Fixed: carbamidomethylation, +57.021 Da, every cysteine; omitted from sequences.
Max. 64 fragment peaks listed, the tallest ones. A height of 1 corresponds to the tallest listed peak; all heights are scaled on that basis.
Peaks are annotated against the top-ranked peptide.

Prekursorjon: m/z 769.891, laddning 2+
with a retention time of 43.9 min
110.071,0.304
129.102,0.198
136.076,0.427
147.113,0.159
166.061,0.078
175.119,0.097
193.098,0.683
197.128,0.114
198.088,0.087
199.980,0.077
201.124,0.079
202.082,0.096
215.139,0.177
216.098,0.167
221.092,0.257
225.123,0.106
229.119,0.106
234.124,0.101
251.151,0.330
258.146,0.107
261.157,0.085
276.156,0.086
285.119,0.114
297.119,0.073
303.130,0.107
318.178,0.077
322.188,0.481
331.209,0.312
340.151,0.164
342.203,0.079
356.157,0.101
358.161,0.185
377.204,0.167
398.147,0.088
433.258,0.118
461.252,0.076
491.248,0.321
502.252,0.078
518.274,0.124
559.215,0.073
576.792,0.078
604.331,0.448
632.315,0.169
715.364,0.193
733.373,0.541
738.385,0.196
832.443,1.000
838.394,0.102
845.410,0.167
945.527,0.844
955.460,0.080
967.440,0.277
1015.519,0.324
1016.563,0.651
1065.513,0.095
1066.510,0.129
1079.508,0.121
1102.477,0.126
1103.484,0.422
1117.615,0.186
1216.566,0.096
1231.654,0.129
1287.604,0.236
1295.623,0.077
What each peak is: 129.10 is y1-H2O, 136.08 is immonium Y, 147.11 is y1, 193.10 is a2, 198.09 is NT-H2O internal, 201.12 is VE-CO internal, 202.08 is SN internal, 216.10 is NT internal, 221.09 is b2, 229.12 is VE internal, 258.15 is y2-H2O, 276.16 is y2, 285.12 is SNT-H2O internal, 303.13 is SNT internal, 342.20 is IVE internal, 377.20 is y3, 491.25 is y4, 604.33 is y5, 715.36 is y6-H2O, 733.37 is y6, 832.44 is y7, 945.53 is y8, 1016.56 is y9, 1117.62 is y10, 1231.65 is y11
ID: GYSNTAIVELNTEK [99%]
Mods: none | Explained intensity: 54% | Neutral mass: 1537.767 Da

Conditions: Experimental condition: organism: Treponema phagedenis; material: cell pellet. The protease here was trypsin. Tandem mass spectra were obtained on Q Exactive.